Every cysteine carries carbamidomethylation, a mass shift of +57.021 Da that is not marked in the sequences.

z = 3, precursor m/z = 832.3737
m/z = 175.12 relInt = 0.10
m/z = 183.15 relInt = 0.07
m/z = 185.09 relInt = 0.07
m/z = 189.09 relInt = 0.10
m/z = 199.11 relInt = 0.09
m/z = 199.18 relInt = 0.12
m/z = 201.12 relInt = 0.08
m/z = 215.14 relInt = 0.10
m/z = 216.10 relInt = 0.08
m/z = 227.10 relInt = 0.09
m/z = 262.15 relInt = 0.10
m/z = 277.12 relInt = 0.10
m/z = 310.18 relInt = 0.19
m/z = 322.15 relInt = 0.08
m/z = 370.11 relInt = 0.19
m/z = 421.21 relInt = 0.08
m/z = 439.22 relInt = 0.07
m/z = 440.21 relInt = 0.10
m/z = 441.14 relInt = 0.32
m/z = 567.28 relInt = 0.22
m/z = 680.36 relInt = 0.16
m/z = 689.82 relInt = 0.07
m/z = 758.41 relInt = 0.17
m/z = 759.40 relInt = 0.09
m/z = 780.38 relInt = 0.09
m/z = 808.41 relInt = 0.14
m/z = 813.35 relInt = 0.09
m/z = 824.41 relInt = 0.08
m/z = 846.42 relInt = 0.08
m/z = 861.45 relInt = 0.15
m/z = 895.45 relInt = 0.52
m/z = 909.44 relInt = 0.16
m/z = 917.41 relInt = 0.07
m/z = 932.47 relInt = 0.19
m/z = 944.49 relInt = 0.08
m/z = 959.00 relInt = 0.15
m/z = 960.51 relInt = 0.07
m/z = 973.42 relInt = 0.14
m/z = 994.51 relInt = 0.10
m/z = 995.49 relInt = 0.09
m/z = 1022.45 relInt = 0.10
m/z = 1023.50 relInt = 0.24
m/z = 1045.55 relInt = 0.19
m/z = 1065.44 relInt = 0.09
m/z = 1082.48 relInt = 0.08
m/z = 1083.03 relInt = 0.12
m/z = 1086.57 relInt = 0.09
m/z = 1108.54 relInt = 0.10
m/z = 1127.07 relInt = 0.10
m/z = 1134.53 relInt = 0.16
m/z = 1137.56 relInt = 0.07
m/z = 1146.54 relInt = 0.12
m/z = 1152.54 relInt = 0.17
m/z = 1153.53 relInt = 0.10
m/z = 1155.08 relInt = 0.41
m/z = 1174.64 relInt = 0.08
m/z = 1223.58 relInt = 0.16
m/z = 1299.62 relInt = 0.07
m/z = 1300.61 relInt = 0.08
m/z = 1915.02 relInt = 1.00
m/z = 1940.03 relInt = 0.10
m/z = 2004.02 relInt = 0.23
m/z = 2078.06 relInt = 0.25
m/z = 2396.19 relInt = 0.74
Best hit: AAGGEGSSN[Deamidated]VFSMFEQSQIQEYK, 75%
Observed mass: 2494.099 Da
Marked peaks:
310.18 y2+
439.22 y3+
567.28 y4+
680.36 y5+
808.41 y6+
895.45 y7+
1023.50 y8+
1152.54 y9+
1299.62 y10+
1065.44 b12+
421.21 y3-H2O+
1134.53 y9-H2O+
813.35 b10-H2O+

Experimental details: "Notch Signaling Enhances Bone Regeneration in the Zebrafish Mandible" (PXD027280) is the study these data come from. Sample source (organism): Danio rerio. Sample details: material: regenerating mandible tissue. Proteins were proteolysed with trypsin. What were the spectra measured on? Q Exactive HF. Note that fragments of known charge are reported as if singly charged.